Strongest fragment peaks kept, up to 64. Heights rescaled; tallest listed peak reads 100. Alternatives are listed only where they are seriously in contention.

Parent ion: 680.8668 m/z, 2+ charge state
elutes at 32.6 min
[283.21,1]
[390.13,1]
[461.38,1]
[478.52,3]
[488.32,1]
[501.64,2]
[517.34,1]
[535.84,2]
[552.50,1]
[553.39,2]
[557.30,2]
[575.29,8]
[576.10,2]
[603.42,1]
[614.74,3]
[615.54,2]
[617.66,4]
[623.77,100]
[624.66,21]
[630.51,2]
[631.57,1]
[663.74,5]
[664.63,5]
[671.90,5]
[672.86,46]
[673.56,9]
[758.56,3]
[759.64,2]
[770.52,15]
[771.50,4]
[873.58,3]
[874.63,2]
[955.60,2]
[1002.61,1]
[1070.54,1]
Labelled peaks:
  758.56 y6
  873.58 y7 +D
  501.64 y8++ +K
  623.77 y10++ +PF
  671.90 p-H2O++
  874.63 y7 13C
Possible identities:
- DPFKDKLVNER [0.99]
PTMs: none | Elemental formula: C60H97N17O19 | Calculated monoisotopic mass: 1359.7147 Da | Precursor error: +3.2 ppm | Share of listed intensity explained: 43% | Cleavages seen: 4 of 10 | Residues the ladder does not order: P2-F3, K6-R11

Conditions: The analysed material came from Magallana gigas. The sample: material: gill mitochondria. Proteins were digested with trypsin. Fragmentation was carried out by CID. Fragment tolerance: 0.5 m/z.